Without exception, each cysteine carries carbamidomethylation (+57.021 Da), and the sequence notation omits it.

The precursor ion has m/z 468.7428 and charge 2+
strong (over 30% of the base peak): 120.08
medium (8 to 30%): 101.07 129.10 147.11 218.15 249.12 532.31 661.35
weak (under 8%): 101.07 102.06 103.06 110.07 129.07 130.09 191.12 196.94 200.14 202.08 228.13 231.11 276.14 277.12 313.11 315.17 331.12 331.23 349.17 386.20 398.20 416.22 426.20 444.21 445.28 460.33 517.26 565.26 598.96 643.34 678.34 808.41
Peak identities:
a2	101.07
immonium E	102.06
immonium F	120.08
b2	129.07
y1-H2O	129.10
y1-NH3	130.09
y1	147.11
y2-H2O	200.14
int. SN	202.08
y2	218.15
int. NL	228.13
int. FE-CO	249.12
b3	276.14
int. FE	277.12
int. ESN-H2O	313.11
int. SNL	315.17
int. ESN	331.12
y3	331.23
int. ESNL	444.21
y4	445.28
y5	532.31
y6-H2O	643.34
y6	661.35
Best match: GAFESNLAK [99%]
PTMs: none; Monoisotopic mass: 935.4712 Da; Mass error: -0.2 ppm; Backbone bonds with an ion: 7 of 8; From protein: Inorganic phosphate transporter (NCU08743, Q7SCF2); Protein's organism: Neurospora crassa; Precursor neutral mass: 935.471 Da; Order not fixed by the main ion series: G1-A2

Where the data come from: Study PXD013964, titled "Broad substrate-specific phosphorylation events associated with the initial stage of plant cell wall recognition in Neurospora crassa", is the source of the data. This one is from Neurospora crassa. Recorded for this sample: strain: FGSC 2489; genotype: wild type; medium: Vogel's salts, pre-grown on 2% sucrose; treatment: D-xylose; dose: 2 mM; time: 2 minute. Proteolytic enzyme: trypsin. Instrument: Q Exactive.